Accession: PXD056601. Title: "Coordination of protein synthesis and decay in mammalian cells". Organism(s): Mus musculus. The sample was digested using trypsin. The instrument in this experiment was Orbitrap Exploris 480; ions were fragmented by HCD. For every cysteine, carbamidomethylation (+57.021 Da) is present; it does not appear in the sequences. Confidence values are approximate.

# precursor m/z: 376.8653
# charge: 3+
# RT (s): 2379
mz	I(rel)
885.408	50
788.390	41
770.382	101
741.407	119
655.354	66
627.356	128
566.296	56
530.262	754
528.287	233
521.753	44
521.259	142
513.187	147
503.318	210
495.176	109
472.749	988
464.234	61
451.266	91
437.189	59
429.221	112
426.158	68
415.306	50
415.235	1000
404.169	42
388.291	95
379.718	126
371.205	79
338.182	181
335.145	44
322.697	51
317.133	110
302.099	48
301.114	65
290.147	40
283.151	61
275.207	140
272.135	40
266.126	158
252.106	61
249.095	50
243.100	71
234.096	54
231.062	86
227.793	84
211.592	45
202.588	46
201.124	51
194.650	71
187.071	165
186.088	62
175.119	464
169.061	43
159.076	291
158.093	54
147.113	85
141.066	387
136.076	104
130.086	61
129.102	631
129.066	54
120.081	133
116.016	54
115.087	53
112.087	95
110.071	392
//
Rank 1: HQCSIDLKK
Probability correct: 99%
Modified residues: only the fixed ones
Molecular formula: C47H81N15O15S
Calculated mass: 1127.5757 Da
Intensity explained: 23%
Precursor neutral mass: 1127.574 Da
Stretches of unproven order: H1-Q2
What each peak is:
- 110.071: immonium H
- 129.102: y1-H2O
- 130.086: y1-NH3
- 147.113: y1
- 194.650: y3++
- 249.095: b2-NH3
- 266.126: b2
- 275.207: y2
- 388.291: y3
- 426.158: b3
- 495.176: b4-H2O
- 503.318: y4
- 513.187: b4